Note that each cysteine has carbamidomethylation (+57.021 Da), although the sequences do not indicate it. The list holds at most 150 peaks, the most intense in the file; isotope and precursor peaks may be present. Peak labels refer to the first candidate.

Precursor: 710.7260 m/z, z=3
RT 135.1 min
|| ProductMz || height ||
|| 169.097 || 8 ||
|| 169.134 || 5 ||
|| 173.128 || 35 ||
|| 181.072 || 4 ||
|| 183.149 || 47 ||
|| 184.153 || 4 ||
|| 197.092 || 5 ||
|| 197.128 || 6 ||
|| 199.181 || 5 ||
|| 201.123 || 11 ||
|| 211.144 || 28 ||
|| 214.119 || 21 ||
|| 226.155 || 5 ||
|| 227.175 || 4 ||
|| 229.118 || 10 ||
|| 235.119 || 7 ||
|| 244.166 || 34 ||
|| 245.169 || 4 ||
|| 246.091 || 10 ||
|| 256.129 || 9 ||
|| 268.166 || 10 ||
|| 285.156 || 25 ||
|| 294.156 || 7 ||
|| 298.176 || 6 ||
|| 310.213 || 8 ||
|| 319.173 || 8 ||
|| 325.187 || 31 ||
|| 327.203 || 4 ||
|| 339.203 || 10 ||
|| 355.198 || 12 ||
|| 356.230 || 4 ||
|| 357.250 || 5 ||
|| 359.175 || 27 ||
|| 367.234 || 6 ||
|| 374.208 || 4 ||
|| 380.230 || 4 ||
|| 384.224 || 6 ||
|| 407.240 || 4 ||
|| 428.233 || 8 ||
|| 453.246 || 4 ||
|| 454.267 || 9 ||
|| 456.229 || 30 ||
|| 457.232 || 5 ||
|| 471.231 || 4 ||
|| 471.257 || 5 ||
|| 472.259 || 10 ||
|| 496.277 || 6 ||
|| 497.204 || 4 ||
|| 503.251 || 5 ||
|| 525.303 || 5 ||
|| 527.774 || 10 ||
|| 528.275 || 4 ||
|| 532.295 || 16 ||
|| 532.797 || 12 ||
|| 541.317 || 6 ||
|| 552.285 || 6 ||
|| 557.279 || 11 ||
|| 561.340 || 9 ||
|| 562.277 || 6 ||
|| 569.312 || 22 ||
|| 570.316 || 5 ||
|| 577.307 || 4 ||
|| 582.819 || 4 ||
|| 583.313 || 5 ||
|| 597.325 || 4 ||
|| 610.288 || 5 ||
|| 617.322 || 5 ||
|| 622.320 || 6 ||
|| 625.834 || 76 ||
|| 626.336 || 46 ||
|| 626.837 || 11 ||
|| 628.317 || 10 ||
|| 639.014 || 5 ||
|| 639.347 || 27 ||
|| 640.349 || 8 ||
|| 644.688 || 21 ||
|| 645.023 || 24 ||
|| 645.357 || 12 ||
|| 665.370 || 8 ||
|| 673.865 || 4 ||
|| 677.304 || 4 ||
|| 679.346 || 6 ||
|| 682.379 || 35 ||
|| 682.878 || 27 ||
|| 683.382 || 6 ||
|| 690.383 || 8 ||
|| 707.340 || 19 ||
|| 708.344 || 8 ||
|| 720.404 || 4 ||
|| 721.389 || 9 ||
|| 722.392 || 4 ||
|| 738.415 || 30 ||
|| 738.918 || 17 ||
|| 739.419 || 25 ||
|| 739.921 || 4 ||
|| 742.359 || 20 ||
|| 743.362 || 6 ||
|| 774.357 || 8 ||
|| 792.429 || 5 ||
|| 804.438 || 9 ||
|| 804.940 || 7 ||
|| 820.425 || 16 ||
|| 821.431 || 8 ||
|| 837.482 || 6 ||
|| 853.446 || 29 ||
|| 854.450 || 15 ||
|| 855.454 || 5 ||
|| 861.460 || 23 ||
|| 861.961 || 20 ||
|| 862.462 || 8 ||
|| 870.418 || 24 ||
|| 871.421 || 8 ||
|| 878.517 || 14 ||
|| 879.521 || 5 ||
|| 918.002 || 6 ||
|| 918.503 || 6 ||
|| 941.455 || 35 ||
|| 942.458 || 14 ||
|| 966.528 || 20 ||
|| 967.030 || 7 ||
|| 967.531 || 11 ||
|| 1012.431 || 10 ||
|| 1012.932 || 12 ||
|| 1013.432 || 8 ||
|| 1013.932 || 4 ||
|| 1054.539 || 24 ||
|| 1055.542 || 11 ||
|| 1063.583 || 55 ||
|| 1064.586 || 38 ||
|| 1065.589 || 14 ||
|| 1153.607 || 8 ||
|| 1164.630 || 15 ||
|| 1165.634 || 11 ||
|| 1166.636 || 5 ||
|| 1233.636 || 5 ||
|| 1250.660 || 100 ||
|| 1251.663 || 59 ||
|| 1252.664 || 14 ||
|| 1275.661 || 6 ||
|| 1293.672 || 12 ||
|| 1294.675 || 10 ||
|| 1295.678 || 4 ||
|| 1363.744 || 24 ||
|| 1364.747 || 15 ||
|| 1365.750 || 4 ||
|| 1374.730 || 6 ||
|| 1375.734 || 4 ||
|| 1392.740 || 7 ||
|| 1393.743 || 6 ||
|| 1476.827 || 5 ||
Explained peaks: y2 244.166, y3 357.250, y5 561.340, y6 690.383, y7 853.446, y9 1063.583, y9²⁺ 532.295, y10²⁺ 582.819, y11 1293.672, y12 1392.740, b2 214.119, b3 285.156, b4 384.224, b5 471.257, b7 639.347, b8 738.415, b9 837.482, b10 966.528, b12 1164.630, y2-H2O 226.155, y11-H2O 1275.661, y12-H2O 1374.730, b2-NH3 197.092, b5-H2O 453.246, b7-NH3 622.320, b8-H2O 720.404, b8-NH3 721.389, a4 356.230, int. SPA 256.129, int. PAV 268.166, int. AVSP 355.198, int. PAVV 367.234, int. PIY 374.208, int. PAVVE 496.277, int. YEGF 497.204, int. PIYE 503.251, int. PAVVET 597.325, int. PIYEGF 707.340, y2 M+1 245.169, y9²⁺ M+1 532.797, b7 M+1 640.349, int. PIYEGF M+1 708.344, b8-NH3 M+1 722.392, b8 M+1 739.419, y7 M+1 854.450, y7 M+2 855.454, b10 M+1 967.531, y9 M+1 1064.586, y9 M+2 1065.589, b12 M+1 1165.634, b12 M+2 1166.636, y11 M+1 1294.675, y11 M+2 1295.678, y12-H2O M+1 1375.734, y12 M+1 1393.743
First choice: VNAVSPAVVETPIYEGFIPK
Match confidence: 0.90
Modifications: none
Formula: C100H156N22O29
Bonds covered: 15 of 19
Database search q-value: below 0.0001
Observed mass: 2129.156 Da
Order taken from the database: V1-N2, P6-A7, G16-F17, P19-K20

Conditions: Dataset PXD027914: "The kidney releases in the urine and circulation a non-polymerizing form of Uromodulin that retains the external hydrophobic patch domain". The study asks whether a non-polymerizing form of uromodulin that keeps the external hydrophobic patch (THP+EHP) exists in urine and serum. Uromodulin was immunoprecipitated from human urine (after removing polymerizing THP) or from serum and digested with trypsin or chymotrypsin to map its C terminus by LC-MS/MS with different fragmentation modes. Recorded for this sample: organism: Homo sapiens; method: Orbitrap Fusion Lumos, trypsin digest, EThcD. The sample was digested using trypsin. Precursor fragmentation: HCD.